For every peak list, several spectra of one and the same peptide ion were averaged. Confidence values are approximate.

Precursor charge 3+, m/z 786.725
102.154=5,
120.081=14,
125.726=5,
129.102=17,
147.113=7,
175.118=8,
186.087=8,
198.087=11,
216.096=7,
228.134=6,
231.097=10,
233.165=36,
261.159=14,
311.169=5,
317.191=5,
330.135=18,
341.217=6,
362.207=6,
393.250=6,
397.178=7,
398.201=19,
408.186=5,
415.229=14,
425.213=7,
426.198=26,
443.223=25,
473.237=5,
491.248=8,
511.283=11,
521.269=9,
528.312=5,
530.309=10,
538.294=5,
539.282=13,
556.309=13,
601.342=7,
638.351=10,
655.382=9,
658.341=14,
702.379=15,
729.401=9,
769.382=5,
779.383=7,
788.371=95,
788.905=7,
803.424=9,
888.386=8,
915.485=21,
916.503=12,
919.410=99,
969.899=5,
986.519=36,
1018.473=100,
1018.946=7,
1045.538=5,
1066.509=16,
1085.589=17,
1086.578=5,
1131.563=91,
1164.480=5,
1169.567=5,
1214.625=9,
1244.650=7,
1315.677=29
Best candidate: M(ox)PDSPLKGSANILVMPNMEAAR
How sure: probable, 90%
Lower-ranked matches: nothing close
Modified residues: oxidation on M1
Theoretical neutral mass: 2357.1542 Da
Cleavages seen: 7 of 21
Stretches of unproven order: M1-N11, P16-E19
Peak assignments:
175.118: y1
198.087: int GSA-H2O
216.096: int GSA
317.191: y3
330.135: int GSAN
341.217: int NIL
638.351: int PDSPLK
788.371: y7
919.410: y8
1018.473: y9
1131.563: y10
1244.650: y11

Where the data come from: Sample from Escherichia coli. Ions fragmented via HCD.